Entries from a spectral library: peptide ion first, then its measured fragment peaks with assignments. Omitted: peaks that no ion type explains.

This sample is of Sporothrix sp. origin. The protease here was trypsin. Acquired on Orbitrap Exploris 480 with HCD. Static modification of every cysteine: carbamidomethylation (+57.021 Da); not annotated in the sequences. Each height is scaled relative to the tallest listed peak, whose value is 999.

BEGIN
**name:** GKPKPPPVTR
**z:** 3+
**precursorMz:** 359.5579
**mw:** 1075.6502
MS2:
158.09 / 132 = y1-NH3
169.10 / 186 = b2-NH3
175.12 / 985 = y1
186.12 / 355 = b2
236.65 / 139 = y4++
254.67 / 139 = b5++
276.17 / 176 = y2
285.17 / 461 = y5++
333.70 / 738 = y6++
375.23 / 273 = y3
472.29 / 573 = y4
569.34 / 456 = y5
666.39 / 999 = y6
END
Confidence: 0.99

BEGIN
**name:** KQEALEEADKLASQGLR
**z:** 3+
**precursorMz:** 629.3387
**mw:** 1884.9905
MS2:
120.08 / 999 = b2-H2O++
175.12 / 264 = y1
240.13 / 72 = b2-NH3
345.22 / 252 = y3
529.80 / 78 = y10++
560.32 / 191 = y5
570.33 / 89 = b5
631.35 / 496 = y6
649.84 / 75 = y12-H2O++
658.85 / 59 = y12++
715.39 / 79 = y13++
744.44 / 383 = y7
815.43 / 177 = y15++
828.41 / 68 = b7
870.94 / 131 = y16-NH3++
872.52 / 86 = y8
879.45 / 96 = y16++
987.56 / 80 = y9
1014.47 / 124 = b9
1058.58 / 95 = y10
1187.64 / 58 = y11
1316.68 / 102 = y12
END
Confidence: 0.99

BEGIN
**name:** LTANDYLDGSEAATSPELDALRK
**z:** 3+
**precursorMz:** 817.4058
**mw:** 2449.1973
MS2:
129.10 / 281 = y1-H2O
130.09 / 185 = y1-NH3
136.08 / 410 = imm. Y
147.11 / 205 = y1
187.14 / 526 = a2
197.13 / 469 = b2-H2O
215.14 / 529 = b2
226.12 / 178 = AAT-H2O internal
244.13 / 212 = AAT internal
268.17 / 236 = b3-H2O
301.12 / 190 = AND internal
393.14 / 99 = NDY internal
487.34 / 183 = y4
514.79 / 94 = y9++
602.36 / 127 = y5
636.35 / 93 = y12++
660.31 / 89 = b6-H2O
715.46 / 172 = y6
772.89 / 194 = y15++
773.39 / 179 = b7-H2O
830.42 / 263 = y16++
844.49 / 102 = y7
886.97 / 201 = y17++
941.55 / 999 = y8
968.49 / 203 = y18++
1028.58 / 441 = y9
1083.02 / 97 = y20++
1118.55 / 197 = y21++
1129.62 / 538 = y10
1200.66 / 312 = y11
1271.70 / 220 = y12
1400.75 / 101 = y13
1544.80 / 89 = y15
1659.84 / 131 = y16
END
Confidence: 0.99